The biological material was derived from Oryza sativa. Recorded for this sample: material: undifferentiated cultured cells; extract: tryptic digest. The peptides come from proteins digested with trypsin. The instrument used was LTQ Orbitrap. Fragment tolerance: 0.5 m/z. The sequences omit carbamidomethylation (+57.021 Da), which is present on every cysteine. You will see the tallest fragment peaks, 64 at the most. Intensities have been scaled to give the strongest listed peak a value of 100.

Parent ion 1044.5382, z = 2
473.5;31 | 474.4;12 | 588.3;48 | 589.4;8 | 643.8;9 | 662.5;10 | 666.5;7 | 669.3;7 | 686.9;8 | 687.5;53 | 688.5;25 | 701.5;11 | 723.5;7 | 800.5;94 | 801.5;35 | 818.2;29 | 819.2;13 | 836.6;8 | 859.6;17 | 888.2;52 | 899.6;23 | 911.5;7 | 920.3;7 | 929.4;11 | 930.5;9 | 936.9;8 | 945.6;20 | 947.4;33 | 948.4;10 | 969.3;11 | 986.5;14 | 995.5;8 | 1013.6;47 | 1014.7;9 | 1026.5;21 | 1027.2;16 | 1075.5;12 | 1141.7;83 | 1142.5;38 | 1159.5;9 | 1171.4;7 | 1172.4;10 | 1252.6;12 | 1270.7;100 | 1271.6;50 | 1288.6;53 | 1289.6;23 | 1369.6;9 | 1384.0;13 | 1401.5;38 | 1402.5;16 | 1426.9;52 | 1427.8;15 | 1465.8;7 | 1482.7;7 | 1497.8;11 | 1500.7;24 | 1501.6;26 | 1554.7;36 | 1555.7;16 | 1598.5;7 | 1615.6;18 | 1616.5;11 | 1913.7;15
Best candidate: VVDGYGAGVEGANVIVDGQLR [99%]
Mods: none
Bond coverage: 15 of 20
From protein: Carbohydrate-binding-like fold (OsJ_01438, A2ZS73)
Organism: Oryza sativa
Residues the ladder does not order: G11-A12, G18-R21
Peak identities:
473.5	y4
588.3	y5
687.5	y6
800.5	y7
899.6	y8
1013.6	y9
1141.7	y11
1270.7	y12
1369.6	y13
1426.9	y14
1497.8	y15
1554.7	y16
859.6	y17 2+
888.2	y18 2+
945.6	y19 2+
662.5	b7
818.2	b9
947.4	b10
1075.5	b12
1288.6	b14
1401.5	b15
1500.7	b16
1615.6	b17
669.3	y6-H2O
995.5	y9-H2O
1252.6	y12-H2O
929.4	b10-H2O
986.5	b11-H2O
1171.4	b13-H2O
1172.4	b13-NH3
1482.7	b16-H2O
474.4	y4 iso1
589.4	y5 iso1
688.5	y6 iso1
801.5	y7 iso1
819.2	b9 iso1
948.4	b10 iso1
1014.7	y9 iso1
1271.6	y12 iso1
1289.6	b14 iso1
1402.5	b15 iso1
1427.8	y14 iso1
1501.6	b16 iso1
1555.7	y16 iso1
1616.5	b17 iso1